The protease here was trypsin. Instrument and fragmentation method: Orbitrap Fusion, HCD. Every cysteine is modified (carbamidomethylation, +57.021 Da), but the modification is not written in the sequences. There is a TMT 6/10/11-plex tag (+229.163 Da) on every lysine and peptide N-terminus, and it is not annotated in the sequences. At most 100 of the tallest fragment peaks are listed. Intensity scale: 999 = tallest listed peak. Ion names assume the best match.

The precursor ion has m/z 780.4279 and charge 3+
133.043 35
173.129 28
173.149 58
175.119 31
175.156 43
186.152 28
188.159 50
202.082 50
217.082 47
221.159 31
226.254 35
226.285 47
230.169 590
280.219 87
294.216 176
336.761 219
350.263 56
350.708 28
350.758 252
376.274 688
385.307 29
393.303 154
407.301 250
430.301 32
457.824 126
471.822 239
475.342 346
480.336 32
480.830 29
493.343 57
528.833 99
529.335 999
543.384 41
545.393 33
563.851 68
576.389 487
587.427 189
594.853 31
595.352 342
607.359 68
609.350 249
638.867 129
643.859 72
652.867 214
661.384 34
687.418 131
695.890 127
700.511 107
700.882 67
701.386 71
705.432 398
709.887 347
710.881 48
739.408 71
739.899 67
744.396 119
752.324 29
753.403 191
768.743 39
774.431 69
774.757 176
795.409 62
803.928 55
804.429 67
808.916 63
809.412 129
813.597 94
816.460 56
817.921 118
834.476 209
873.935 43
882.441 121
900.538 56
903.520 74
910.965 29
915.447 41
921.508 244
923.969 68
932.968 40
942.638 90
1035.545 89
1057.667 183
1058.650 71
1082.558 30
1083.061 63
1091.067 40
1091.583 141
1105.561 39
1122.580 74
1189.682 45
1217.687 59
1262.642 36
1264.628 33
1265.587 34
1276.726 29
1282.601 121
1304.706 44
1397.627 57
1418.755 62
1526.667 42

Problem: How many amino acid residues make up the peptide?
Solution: It contains 14 residues.

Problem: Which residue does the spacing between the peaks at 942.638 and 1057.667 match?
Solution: A difference of 115.029 is observed; it matches aspartate (D), residue mass 115.027.

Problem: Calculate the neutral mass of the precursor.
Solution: 2338.262 Da, calculated as (m/z − 1.00728) × 3.

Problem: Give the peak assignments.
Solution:
ion	m/z
y1 +K	376.274
y2 +V	475.342
y3 +T	576.389
y4 +E	705.432
y5 +E	834.476
y6 +S	921.508
y7 +N	1035.545
y8 +S	1122.580
y9 +C	1282.601
y10 +D	1397.627
y11 +E	1526.667
b1 +K	587.427
b1 2+	294.216
b2 +I	700.511
b2 2+	350.758
b3 +I	813.597
b3 2+	407.301
b4 +E	942.638
b4 2+	471.822
b5 +D	1057.667
b5 2+	529.335
b6 +C	1217.687
b6 2+	609.350
b7 2+ +S	652.867
b8 +N	1418.755
b8 2+	709.887
b9 2+ +S	753.403
b10 2+ +E	817.921
b11 2+ +E	882.441
b12 2+ +T	932.968
y4-H2O	687.418
y5-H2O	816.460
y8-NH3	1105.561
y9-NH3	1265.587
b7-H2O 2+	643.859
b8-H2O 2+	700.882
b9-H2O 2+	744.396
b10-H2O 2+	808.916
b10-NH3 2+	809.412
b11-NH3 2+	873.935
b12-H2O 2+	923.969
prec-H2O 3+	774.431
prec-NH3 3+	774.757
int SN	202.082
int SE	217.082
immonium C(cam)	133.043
intact tag	230.169
b8-H2O 2+ M+1	701.386

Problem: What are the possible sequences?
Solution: KIIEDCSNSEETVK (0.99)

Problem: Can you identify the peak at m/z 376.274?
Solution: m/z 376.274 represents y1, namely the last residue (K), charge 1+.

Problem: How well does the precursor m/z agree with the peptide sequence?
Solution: The computed m/z is 780.4292; the error is therefore -1.7 ppm.